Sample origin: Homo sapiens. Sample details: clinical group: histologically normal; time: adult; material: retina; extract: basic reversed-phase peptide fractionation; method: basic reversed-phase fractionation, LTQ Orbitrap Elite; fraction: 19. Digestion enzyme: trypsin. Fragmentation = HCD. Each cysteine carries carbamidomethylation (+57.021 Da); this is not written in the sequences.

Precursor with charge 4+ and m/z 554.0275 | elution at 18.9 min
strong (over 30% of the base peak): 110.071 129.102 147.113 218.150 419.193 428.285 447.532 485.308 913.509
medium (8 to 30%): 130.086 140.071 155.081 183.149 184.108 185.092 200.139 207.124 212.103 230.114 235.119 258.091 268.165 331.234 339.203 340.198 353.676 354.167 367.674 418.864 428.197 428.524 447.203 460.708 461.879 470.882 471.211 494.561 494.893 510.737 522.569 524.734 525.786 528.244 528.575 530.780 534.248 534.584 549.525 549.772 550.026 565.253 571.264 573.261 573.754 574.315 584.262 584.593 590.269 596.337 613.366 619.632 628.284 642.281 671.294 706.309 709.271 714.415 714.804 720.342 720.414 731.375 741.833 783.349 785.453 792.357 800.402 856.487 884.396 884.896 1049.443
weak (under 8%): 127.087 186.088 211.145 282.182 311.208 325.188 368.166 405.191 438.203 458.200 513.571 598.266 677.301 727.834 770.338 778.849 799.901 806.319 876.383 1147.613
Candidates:
  QTKPCHGQEPHGAATQGPLAK: 99%
Elemental formula: C93H149N31O30S; Explained intensity: 63%; Cleavages seen: 16 of 20; Protein: Zinc finger protein 516 (ZNF516, Q92618); Position in protein: 887-907; Organism: Homo sapiens; Order not shown by the fragments: Q1-T2, K3-C5, Q8-E9
Peak labels: 110.071 (imm. H) | 127.087 (internal-GP-CO) | 129.102 (y1-H2O) | 130.086 (y1-NH3) | 147.113 (y1) | 155.081 (internal-GP) | 183.149 (internal-PL-CO) | 186.088 (internal-GQ) | 200.139 (y2-H2O) | 207.124 (internal-PH-CO) | 211.145 (internal-PL) | 212.103 (b2-H2O) | 218.150 (y2) | 230.114 (b2) | 235.119 (internal-PH) | 258.091 (internal-PC) | 268.165 (internal-GPL) | 282.182 (internal-PLA) | 331.234 (y3) | 339.203 (internal-GPLA) | 340.198 (b3-H2O) | 367.674 (b6-H2O++) | 368.166 (b6-NH3++) | 405.191 (b7++) | 428.285 (y4) | 460.708 (b8-NH3++) | 485.308 (y5) | 524.734 (b9-H2O++) | 525.786 (y11++) | 534.248 (b15+++) | 534.584 (b15+++ M+1) | 549.525 (precursor-H2O++++) | 549.772 (precursor-NH3++++) | 550.026 (precursor-NH3++++ M+1) | 573.261 (b10-H2O++) | 573.754 (b10-NH3++) | 574.315 (y12++) | 596.337 (y6-NH3) | 598.266 (b5-NH3) | 613.366 (y6) | 628.284 (b18+++) | 642.281 (b11-NH3++) | 706.309 (b13-NH3++) | 709.271 (internal-PCHGQE) | 714.415 (y7) | 731.375 (y15++) | 741.833 (b14-NH3++) | 785.453 (y8) | 799.901 (y16++) | 800.402 (y16++ M+1) | 856.487 (y9) | 884.396 (b17-H2O++) | 884.896 (b17-NH3++) | 913.509 (y10) | 1049.443 (b9-NH3) | 1147.613 (y12)